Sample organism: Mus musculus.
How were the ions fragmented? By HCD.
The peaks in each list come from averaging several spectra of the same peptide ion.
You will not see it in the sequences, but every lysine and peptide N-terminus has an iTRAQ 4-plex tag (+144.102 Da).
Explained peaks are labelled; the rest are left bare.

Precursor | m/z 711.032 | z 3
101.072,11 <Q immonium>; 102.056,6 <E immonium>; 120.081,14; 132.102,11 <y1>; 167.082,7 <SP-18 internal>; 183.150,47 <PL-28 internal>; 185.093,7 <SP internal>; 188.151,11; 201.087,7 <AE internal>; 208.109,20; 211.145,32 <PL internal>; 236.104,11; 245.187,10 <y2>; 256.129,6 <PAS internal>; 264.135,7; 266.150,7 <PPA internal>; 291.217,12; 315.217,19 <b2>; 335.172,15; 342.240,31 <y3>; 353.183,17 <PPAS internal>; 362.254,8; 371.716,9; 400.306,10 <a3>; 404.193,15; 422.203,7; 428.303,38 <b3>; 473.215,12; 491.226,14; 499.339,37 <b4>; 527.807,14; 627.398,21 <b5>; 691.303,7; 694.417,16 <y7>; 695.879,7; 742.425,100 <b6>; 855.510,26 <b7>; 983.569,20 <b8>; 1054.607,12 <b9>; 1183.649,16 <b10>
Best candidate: GLLAQDLQAESS[+79.9663]PPASPLL - 75% / GLLAQDLQAESSPPAS[+79.9663]PLL - 15% / GLLAQDLQAES[+79.9663]SPPASPLL - 10%
The doubt is over which residue is modified.
From protein: Protein Niban 2 (Niban2, Q8R1F1); Position in protein: 659-677